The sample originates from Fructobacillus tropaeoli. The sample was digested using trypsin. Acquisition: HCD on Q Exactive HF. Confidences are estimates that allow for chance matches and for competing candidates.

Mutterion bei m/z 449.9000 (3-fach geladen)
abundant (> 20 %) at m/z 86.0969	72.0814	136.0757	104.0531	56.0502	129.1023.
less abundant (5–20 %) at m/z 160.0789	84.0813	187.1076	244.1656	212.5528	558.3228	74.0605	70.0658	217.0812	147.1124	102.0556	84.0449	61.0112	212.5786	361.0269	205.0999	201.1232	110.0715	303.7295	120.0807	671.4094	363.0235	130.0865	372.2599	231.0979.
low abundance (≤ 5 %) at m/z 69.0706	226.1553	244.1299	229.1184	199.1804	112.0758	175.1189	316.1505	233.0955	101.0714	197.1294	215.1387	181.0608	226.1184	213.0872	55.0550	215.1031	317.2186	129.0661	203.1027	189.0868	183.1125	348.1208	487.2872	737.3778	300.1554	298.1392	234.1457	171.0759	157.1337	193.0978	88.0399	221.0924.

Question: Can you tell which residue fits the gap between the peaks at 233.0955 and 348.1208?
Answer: Difference 115.0253, in line with aspartate (D) (residue mass 115.0269).

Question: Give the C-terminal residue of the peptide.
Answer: Lysine, written K.

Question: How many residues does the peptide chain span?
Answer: Residue count: 12.

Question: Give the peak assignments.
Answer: [(147.11, "y1 +K"), (74.06, "y1++"), (244.17, "y2 +P"), (372.26, "y3 +K"), (487.29, "y4 +D"), (558.32, "y5 +A"), (671.41, "y6 +L"), (233.10, "b2 +MT"), (348.12, "b3 +D"), (129.10, "y1-H2O"), (130.09, "y1-NH3"), (226.16, "y2-H2O"), (205.10, "a2"), (183.11, "internal-VT-H2O"), (187.11, "internal-DV-CO"), (189.09, "internal-TD-CO"), (201.12, "internal-VT"), (203.10, "internal-TE-CO"), (213.09, "internal-TE-H2O"), (215.10, "internal-DV"), (217.08, "internal-TD"), (231.10, "internal-TE"), (244.13, "internal-DK"), (298.14, "internal-TDV-H2O"), (300.16, "internal-LAD"), (316.15, "internal-TDV"), (70.07, "imm. P"), (72.08, "imm. V"), (84.04, "imm. E-H2O"), (84.08, "imm. K-NH3"), (86.10, "imm. L/I"), (88.04, "imm. D"), (102.06, "imm. E"), (104.05, "imm. M")]

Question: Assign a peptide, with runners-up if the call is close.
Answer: MTDVTELADKPK (prob. 0.99)

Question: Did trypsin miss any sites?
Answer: No, none.

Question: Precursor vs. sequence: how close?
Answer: That is an error of +2.2 ppm, since the calculated m/z is 449.8990.